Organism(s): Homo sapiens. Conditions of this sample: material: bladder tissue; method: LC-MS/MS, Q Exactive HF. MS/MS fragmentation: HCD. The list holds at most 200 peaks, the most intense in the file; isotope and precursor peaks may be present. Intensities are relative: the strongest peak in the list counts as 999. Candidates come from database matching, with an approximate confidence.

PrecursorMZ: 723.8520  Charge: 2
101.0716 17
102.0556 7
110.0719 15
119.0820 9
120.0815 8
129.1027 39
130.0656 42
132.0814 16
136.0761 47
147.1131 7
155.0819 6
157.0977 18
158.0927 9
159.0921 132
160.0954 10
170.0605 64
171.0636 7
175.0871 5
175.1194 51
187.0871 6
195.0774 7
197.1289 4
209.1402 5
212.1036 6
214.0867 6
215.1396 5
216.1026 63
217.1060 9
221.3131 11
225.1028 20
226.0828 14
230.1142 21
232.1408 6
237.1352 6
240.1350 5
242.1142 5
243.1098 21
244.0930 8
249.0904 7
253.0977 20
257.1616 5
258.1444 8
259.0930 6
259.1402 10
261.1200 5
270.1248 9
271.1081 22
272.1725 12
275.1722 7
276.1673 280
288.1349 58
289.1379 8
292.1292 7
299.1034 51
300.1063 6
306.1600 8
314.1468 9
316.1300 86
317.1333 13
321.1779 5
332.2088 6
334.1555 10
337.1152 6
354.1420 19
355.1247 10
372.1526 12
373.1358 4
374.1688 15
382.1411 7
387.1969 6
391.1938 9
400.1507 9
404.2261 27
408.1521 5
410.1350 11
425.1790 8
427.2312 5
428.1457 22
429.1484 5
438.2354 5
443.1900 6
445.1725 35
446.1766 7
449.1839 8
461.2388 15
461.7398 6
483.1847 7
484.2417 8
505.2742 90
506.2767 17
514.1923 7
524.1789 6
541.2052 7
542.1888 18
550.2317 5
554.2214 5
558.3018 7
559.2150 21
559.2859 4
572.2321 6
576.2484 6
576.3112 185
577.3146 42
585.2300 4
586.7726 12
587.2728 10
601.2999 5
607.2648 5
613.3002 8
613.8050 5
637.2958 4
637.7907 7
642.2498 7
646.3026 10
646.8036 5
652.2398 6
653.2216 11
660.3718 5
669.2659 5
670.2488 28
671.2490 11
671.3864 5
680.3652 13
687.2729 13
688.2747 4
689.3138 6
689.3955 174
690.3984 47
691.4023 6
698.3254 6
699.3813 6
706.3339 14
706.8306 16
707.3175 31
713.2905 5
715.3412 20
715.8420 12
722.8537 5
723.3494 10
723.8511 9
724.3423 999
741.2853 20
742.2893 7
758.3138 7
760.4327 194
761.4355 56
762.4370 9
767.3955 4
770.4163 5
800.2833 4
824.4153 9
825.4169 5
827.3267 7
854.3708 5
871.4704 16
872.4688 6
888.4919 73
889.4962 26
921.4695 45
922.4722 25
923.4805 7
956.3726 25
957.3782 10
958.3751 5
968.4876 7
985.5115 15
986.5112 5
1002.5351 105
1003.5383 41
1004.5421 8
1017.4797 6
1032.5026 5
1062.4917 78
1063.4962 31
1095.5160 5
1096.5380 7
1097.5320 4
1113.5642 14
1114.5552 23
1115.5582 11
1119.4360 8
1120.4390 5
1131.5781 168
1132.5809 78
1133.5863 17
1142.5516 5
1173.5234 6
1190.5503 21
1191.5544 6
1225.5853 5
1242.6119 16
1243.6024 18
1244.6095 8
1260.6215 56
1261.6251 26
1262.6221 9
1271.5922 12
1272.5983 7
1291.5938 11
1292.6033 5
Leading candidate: WEENQALATQTR
Estimated probability: 0.99
Could also be: none
Mods: none
Cleavages seen: 11 of 11
Source protein: Laminin subunit alpha-5 (LAMA5, O15230)
Observed mass: 1445.689 Da
Matched peaks: Q immonium (101.0716), E immonium (102.0556), y1-NH3 (158.0927), W immonium (159.0921), W immonium 13C (160.0954), y1 (175.1194), int TQ-H2O (212.1036), int EN-H2O (226.0828), int TQ (230.1142), int NQ (243.1098), int EN (244.0930), int EE (259.0930), y2-NH3 (259.1402), y2 (276.1673), a2 (288.1349), a2 13C (289.1379), int NQA (314.1468), b2 (316.1300), b2 13C (317.1333), int ENQ-H2O (354.1420), int EEN-H2O (355.1247), int ENQ (372.1526), int EEN (373.1358), y3-NH3 (387.1969), y3 (404.2261), int NQAL (427.2312), int ENQA (443.1900), b3 (445.1725), b3 13C (446.1766), y4 (505.2742), y4 13C (506.2767), b4-H2O (541.2052), b4-NH3 (542.1888), y5-H2O (558.3018), b4 (559.2150), y5-NH3 (559.2859), y5 (576.3112), y5 13C (577.3146), b5-H2O (669.2659), b5-NH3 (670.2488), b5-NH3 13C (671.2490), y6-H2O (671.3864), b5 (687.2729), b5 13C (688.2747), y6 (689.3955), y6 13C (690.3984), y6 13C2 (691.4023), prec-NH3^2+ (715.3412), prec-NH3^2+ 13C (715.8420), prec^2+ (723.8511), b6-NH3 (741.2853), b6-NH3 13C (742.2893), b6 (758.3138), y7 (760.4327), y7 13C (761.4355), y7 13C2 (762.4370), b7-NH3 (854.3708), y8-NH3 (871.4704), y8-NH3 13C (872.4688), y8 (888.4919), y8 13C (889.4962), y9-NH3 (985.5115), y9-NH3 13C (986.5112), y9 (1002.5351), y9 13C (1003.5383), y9 13C2 (1004.5421), y10-H2O (1113.5642), y10-NH3 (1114.5552), y10-NH3 13C (1115.5582), y10 (1131.5781), y10 13C (1132.5809), y10 13C2 (1133.5863), y11-H2O (1242.6119), y11-NH3 (1243.6024), y11-NH3 13C (1244.6095), y11 (1260.6215), y11 13C (1261.6251), y11 13C2 (1262.6221)